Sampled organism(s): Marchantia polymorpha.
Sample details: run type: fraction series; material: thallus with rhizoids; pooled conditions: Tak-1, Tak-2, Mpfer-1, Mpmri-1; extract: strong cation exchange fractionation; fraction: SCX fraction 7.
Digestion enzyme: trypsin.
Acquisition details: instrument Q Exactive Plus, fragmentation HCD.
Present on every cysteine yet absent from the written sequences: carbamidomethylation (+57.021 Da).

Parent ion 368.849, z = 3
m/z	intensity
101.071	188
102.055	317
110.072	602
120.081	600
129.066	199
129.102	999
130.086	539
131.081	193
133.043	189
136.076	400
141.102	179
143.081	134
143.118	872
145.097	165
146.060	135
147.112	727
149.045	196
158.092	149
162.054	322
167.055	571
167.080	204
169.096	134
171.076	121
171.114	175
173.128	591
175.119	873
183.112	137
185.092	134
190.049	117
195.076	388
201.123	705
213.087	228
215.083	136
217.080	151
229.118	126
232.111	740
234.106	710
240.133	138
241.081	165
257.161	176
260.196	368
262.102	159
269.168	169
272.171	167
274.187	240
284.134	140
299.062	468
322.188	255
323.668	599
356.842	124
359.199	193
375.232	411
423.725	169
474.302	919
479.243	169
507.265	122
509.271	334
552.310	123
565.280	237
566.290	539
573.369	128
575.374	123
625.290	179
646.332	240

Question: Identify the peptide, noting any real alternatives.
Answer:
  EESIHSFQK, probability 0.99

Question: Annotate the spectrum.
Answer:
101.071	imm Q
102.055	a1
110.072	imm H
120.081	imm F
129.102	y1-H2O
130.086	y1-NH3
147.112	y1
241.081	b2-H2O
257.161	y2-H2O
323.668	y5^2
423.725	y7^2
479.243	y8-H2O^2
509.271	y4
646.332	y5

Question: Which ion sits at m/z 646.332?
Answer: Identity of m/z 646.332: y5 - the last 5 residues (HSFQK), charge 1+.

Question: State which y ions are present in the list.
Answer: y1, y4, y5 and y7.

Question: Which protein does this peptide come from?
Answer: Radical SAM core domain-containing protein (AXG93_4875s1500, A0A176WMR3), residues 315 to 323.